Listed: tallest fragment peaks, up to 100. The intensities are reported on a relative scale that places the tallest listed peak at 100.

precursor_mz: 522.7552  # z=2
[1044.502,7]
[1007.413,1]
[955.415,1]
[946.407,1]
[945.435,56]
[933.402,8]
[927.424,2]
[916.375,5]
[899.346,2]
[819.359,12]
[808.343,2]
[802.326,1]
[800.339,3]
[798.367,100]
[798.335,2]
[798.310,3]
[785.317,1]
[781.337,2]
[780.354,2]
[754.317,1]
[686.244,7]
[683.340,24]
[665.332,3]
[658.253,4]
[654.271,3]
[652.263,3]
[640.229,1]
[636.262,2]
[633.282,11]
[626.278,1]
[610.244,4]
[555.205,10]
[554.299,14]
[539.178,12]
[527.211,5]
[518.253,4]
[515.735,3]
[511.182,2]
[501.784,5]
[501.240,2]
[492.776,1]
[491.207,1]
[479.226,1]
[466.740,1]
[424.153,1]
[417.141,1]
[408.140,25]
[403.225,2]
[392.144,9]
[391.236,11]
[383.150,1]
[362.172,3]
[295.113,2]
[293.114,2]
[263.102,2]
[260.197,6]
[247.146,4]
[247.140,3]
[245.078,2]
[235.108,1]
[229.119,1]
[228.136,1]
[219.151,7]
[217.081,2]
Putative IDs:
1. VFDEYMLK (0.99)
PTMs: none
Theoretical neutral mass: 1043.4998 Da
Precursor error: -3.8 ppm
Intensity explained: 75%
Backbone bonds with an ion: 6 of 7
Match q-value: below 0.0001
Source protein: Beta-hexosaminidase Amuc_2136 (Amuc_2136, B2UPR7)
Taxon: Akkermansia muciniphila
Order taken from the database: L7-K8
Matched peaks: 217.081 int. DE-CO; 219.151 a2; 235.108 int. FD-CO; 245.078 int. DE; 247.146 b2; 260.197 y2; 263.102 int. FD; 293.114 int. EY; 295.113 int. YM; 362.172 b3; 391.236 y3; 392.144 int. FDE; 408.140 int. DEY; 424.153 int. EYM; 491.207 b4; 539.178 int. DEYM; 554.299 y4; 555.205 int. FDEY; 626.278 a5; 636.262 b5-H2O; 654.271 b5; 665.332 y5-H2O; 683.340 y5; 780.354 y6-H2O; 781.337 y6-NH3; 785.317 b6; 798.367 y6; 927.424 y7-H2O; 945.435 y7; 1044.502 p

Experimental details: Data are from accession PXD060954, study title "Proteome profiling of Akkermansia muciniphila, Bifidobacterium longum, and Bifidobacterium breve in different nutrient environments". The sample was taken from Akkermansia muciniphila ATCC BAA-835. The sample: strain: ATCC BAA-835; treatment: monoculture; medium: BHI base medium; material: cell pellet; time: 24 h. The digestion used trypsin. The instrument was timsTOF Pro.